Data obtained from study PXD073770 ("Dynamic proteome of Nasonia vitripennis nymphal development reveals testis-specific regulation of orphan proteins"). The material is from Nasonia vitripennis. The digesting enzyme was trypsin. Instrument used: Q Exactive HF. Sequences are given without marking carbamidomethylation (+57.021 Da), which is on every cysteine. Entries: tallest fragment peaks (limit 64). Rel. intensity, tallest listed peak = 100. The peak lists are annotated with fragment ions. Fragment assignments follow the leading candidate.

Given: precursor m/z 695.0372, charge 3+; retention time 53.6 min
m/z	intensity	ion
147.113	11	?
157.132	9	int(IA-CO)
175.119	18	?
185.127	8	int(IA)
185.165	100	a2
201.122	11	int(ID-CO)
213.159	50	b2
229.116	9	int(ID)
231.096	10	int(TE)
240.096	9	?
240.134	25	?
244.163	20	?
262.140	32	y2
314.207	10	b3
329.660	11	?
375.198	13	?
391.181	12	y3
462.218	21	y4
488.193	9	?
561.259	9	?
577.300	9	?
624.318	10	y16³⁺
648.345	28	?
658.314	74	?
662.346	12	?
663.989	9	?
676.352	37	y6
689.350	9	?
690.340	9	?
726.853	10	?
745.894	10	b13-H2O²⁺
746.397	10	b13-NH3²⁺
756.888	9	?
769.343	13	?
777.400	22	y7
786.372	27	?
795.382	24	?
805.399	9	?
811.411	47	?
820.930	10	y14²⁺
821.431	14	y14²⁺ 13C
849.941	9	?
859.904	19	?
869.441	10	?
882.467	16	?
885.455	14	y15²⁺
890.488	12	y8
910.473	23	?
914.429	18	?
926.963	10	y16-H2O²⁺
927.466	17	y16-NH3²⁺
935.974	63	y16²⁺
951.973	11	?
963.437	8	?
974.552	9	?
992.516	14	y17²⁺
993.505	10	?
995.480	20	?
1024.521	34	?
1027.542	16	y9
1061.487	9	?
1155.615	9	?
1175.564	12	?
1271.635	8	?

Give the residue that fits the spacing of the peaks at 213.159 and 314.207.
The gap amounts to 101.048; the matching residue is threonine (T) at residue mass 101.048.

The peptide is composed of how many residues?
A total of 18 residues.

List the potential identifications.
1. VLTEQEIDKHLTTIAEKD: 99%
Likely co-fragmented peptide: RSLGYAYVNFQQPADAER [z=3] - 175.119 = y1; 375.198 = y3; 561.259 = y5; 648.345 = b6; 658.314 = y6; 786.372 = y7; 811.411 = b7; 910.473 = b8; 914.429 = y8; 1024.521 = b9